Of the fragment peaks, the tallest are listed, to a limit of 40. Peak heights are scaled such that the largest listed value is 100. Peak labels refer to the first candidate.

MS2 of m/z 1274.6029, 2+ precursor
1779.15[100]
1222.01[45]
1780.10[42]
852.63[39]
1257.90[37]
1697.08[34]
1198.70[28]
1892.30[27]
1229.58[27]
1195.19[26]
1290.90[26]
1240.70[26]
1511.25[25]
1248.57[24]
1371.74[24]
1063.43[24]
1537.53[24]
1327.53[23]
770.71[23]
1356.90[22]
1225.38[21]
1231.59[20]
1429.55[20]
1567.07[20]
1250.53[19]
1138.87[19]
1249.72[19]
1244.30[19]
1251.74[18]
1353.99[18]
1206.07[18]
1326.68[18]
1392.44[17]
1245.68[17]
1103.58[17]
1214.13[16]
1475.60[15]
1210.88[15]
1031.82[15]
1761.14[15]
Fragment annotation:
852.63,y9
1138.87,y12 +GND
1567.07,y16
1779.15,y18 +PD
1892.30,y19 +L
770.71,b7
1240.70,b11
1353.99,b12 +I
1697.08,b16
1290.90,y14-H2O
1780.10,y18 13C
Candidates, best first:
* SVHVSFLPDEEIGGNDGAGQFTGSK, 90%
Modified residues: none | Molecular formula: C110H166N30O40 | Monoisotopic mass: 2547.1878 Da | Matched intensity: 37% | Bonds covered: 7 of 24 | Precursor neutral mass: 2547.191 Da

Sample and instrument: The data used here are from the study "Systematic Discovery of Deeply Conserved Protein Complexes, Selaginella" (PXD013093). The specimen is from Selaginella moellendorffii. Experimental condition: run type: fraction series; material: green tissue; extract: native protein extract, size exclusion chromatography; fraction: SEC fraction 20. Enzymatic digestion was performed using trypsin. MS/MS acquired on Orbitrap Fusion Lumos. The fragment scans are low resolution (about ±0.5 m/z).